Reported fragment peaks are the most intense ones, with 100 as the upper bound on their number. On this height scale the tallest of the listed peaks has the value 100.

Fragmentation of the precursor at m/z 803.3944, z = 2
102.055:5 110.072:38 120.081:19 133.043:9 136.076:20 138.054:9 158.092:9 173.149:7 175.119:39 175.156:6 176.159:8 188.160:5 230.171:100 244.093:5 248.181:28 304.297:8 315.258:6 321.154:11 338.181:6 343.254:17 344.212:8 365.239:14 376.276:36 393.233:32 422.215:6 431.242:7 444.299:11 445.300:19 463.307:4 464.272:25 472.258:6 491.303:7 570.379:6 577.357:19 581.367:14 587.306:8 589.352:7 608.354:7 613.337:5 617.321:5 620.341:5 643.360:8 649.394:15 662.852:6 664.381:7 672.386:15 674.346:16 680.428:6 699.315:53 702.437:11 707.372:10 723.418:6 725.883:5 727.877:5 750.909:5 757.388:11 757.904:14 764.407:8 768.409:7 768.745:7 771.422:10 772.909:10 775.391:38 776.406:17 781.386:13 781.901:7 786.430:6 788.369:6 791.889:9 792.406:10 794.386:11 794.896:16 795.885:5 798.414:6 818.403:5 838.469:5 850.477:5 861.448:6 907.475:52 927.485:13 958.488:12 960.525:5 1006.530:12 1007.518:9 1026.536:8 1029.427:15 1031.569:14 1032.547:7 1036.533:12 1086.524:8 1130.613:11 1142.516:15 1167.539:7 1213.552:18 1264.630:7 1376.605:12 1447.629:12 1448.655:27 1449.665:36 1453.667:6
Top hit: no confident match

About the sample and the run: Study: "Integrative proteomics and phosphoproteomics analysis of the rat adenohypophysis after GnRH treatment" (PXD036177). Sampled organism(s): Rattus norvegicus. The sample: material: adenohypophysis; multiplexed conditions: negative control and GnRH (gonadorelin) treated. The enzyme used for digestion was trypsin. Data were collected with HCD fragmentation on Q Exactive HF.